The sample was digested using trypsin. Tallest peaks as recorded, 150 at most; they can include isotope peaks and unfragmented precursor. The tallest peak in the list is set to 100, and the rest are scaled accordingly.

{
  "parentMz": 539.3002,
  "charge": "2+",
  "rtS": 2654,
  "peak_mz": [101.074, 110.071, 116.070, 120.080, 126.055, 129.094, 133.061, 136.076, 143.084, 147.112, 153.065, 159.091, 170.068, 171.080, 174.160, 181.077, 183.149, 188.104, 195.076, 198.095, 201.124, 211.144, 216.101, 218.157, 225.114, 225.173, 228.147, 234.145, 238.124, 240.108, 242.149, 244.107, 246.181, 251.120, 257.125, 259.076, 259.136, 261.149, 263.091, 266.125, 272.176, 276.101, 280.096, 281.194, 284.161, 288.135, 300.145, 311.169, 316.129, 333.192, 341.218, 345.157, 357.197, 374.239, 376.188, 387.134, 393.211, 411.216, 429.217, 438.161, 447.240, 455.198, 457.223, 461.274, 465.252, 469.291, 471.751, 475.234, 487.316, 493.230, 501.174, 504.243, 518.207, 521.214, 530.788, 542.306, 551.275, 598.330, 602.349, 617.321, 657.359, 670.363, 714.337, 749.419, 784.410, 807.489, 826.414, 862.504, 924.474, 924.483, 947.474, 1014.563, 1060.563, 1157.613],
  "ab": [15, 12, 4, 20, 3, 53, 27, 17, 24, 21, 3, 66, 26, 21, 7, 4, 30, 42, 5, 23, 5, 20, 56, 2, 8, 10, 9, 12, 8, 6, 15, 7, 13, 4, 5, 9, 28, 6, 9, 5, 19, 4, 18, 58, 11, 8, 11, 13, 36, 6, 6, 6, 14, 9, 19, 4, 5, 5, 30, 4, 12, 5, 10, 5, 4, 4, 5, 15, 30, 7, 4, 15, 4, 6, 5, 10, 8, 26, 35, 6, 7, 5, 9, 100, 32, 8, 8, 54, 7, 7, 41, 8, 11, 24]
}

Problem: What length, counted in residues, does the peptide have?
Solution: Length: 9 residues.

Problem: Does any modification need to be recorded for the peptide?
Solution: Nope.

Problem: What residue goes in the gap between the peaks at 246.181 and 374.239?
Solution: The interval measures 128.058 and matches glutamine (Q), residue mass 128.059.

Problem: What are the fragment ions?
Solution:
y1: 147.112
y2: 246.181
y3: 374.239
y5: 602.349
y6: 749.419
y7: 862.504
b3-H2O: 311.169
a2: 188.104
p-NH3²⁺: 530.788
internal-IQV: 341.218
internal-LFD: 376.188
internal-FDIQ: 504.243
imm. F: 120.080

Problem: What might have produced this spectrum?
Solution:
* NTLFDIQVK: confident, 99%

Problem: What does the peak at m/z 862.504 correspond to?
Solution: m/z 862.504: y7, the last 7 residues (LFDIQVK), charge 1+.

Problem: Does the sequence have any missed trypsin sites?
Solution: No missed sites.

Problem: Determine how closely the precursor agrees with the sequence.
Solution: The error is -0.7 ppm, given a calculated m/z of 539.3006.

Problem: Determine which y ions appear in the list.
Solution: y1, y2, y3, y5, y6 and y7.